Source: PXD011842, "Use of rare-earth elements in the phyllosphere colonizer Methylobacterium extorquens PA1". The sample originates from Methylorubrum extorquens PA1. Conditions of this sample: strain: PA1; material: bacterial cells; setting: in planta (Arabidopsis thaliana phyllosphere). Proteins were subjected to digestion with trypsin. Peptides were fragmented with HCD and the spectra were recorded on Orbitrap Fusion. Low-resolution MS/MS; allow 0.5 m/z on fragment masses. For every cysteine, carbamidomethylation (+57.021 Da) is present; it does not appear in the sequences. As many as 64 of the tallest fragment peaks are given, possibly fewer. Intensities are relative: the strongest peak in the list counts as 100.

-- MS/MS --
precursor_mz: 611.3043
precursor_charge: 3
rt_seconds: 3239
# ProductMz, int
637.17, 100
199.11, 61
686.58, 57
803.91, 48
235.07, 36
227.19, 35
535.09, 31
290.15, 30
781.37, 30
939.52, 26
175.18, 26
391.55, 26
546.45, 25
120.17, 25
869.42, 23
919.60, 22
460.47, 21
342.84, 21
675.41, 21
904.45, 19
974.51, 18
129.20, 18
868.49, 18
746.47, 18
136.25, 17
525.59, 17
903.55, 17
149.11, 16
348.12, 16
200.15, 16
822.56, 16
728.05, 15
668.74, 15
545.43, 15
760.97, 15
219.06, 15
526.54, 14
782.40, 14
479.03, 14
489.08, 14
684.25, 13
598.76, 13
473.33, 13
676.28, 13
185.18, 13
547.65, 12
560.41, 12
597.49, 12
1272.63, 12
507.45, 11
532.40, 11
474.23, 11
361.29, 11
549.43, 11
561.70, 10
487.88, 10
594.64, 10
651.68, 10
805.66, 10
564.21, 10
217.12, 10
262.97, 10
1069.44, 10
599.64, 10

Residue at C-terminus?
R, arginine.

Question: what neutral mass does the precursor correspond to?
1830.891 Da, from (m/z − 1.00728) × 3.

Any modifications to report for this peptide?
No modification to report.

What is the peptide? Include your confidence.
ILAYVGFEASPHEGADR, probability 99%

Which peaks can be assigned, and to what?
[(175.18, "y1"), (290.15, "y2"), (361.29, "y3"), (684.25, "y6"), (342.84, "y6++"), (781.37, "y7"), (868.49, "y8"), (939.52, "y9"), (535.09, "y10++"), (1272.63, "y12"), (637.17, "y12++"), (686.58, "y13++"), (227.19, "b2"), (560.41, "b5"), (746.47, "b7-H2O"), (199.11, "a2"), (532.40, "a5"), (120.17, "Imm-F"), (136.25, "Imm-Y"), (782.40, "y7 13C")]

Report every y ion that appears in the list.
y1, y2, y3, y6, y7, y8, y9, y10, y12 and y13.

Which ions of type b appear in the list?
b2 and b5.

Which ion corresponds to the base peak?
What appears at m/z 637.17 is y12++, namely the last 12 residues (GFEASPHEGADR), charge 2+.

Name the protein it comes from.
Histidine--tRNA ligase (hisS, A0AAX3WJ73), residues 239 to 255.